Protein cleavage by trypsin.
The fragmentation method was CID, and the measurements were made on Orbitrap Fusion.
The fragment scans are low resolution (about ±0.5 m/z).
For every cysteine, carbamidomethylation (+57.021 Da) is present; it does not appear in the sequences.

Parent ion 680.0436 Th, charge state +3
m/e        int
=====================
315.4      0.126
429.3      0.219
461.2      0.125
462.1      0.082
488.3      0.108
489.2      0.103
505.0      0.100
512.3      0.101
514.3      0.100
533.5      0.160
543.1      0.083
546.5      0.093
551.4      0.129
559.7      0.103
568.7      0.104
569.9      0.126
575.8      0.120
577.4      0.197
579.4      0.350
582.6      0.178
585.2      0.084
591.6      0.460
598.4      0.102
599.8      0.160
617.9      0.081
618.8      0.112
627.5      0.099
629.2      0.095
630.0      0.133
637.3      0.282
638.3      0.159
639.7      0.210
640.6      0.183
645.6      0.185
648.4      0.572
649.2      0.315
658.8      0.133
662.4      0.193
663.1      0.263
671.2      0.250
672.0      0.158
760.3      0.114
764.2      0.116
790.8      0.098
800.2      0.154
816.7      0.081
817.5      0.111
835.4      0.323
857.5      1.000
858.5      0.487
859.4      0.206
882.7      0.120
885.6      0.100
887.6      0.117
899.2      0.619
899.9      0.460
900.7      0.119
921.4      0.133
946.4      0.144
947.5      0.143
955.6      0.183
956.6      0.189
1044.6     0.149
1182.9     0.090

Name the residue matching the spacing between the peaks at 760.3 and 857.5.
The two peaks differ by 97.2; this matches proline (P), residue mass 97.1.

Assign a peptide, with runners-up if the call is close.
1. KIKAAQYVAAHPGEVCPAK (confidence 99%)

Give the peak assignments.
{"y8": 857.5, "y17++": 899.2, "y8 isotope": 858.5, "b11++": 591.6, "y16++": 835.4, "y18++ or b9-H2O": 955.6, "y10++ or y15+++": 533.5, "b10": 1044.6, "y3": 315.4, "y14++": 764.2, "y7": 760.3, "y11++": 568.7, "b5": 512.3}